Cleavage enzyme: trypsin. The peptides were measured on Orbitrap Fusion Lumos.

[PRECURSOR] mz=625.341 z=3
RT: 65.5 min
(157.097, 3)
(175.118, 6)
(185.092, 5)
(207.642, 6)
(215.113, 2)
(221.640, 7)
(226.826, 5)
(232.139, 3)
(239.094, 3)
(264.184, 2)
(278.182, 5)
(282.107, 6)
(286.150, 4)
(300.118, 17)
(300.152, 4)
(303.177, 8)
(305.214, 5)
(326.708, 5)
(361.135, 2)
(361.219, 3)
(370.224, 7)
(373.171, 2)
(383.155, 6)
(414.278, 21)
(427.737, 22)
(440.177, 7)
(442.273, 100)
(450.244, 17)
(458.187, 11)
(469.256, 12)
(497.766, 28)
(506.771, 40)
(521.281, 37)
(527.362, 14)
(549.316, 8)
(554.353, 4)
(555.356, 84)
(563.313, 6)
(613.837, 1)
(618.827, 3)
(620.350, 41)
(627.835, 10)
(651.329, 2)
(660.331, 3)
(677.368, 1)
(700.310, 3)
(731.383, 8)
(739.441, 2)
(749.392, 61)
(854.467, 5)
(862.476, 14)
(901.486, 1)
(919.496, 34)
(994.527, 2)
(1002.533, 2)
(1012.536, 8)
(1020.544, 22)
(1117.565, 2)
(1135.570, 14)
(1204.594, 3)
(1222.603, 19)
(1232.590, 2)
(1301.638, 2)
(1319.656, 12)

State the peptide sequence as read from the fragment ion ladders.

A precursor at m/z 625.341 with charge 3+ means a neutral mass of 1873.001 Da.

Starting from water plus a proton (19.018), the y series reads from the C-terminus:
y1 175.118: +156.100 = R
y2 232.139: +57.021 = G
y3 303.177: +71.038 = A
y4 450.244: +147.067 = F
y5 521.281: +71.037 = A
y6 620.350: +99.069 = V
y7 749.392: +129.042 = E
y8 862.476: +113.084 = L/I
y9 919.496: +57.020 = G
y10 1020.544: +101.048 = T
y11 1135.570: +115.026 = D
y12 1222.603: +87.033 = S
y13 1319.656: +97.053 = P
End of the y ladder to MH+: 554.35 = a gap consistent with H + L/I, after taking off the terminal +304.21

b series, reading in from the N-terminus, initial value a proton (1.007):
b1 442.273: +441.266 = H with the terminal +304.21
b2 555.356: +113.083 = L/I
b4 739.441: +184.085 = a gap consistent with P + S
b5 854.467: +115.026 = D
b7 1012.536: +158.069 = a gap consistent with A + S, or G + T

The peptide matched here is (tmtpro)-HLPSDTGIEVAFAGR; its mass is calculated as 1873.002 Da. The steps do not tell L from I, so the letters chosen there are not shown by the ladders.

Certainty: firm
Annotated peaks: internal PS-CO (157.097), y1 (175.118), internal PS (185.092), y2-NH3 (215.113), b1++ (221.640), y2 (232.139), b2++ (278.182), internal PSD-H2O (282.107), y3-NH3 (286.150), internal PSD (300.118), internal GIE (300.152), y3 (303.177), cleaved tag (305.214), b3++ (326.708), internal SDTG (361.135), b4-H2O++ (361.219), b4++ (370.224), a1 (414.278), b5++ (427.737), b1 (442.273), y4 (450.244), internal PSDTG (458.187), b6-H2O++ (469.256), b7-H2O++ (497.766), b7++ (506.771), y5 (521.281), a2 (527.362), b2 (555.356), b8++ (563.313), b9-H2O++ (618.827), y6 (620.350), b9++ (627.835), y13-H2O++ (651.329), y13++ (660.331), b10++ (677.368), y7-H2O (731.383), b4 (739.441), y7 (749.392), b5 (854.467), y8 (862.476), y9-H2O (901.486), y9 (919.496), b7-H2O (994.527), y10-H2O (1002.533), b7 (1012.536), y10 (1020.544), y11-H2O (1117.565), y11 (1135.570), y12-H2O (1204.594), y12 (1222.603), y13-H2O (1301.638), y13 (1319.656)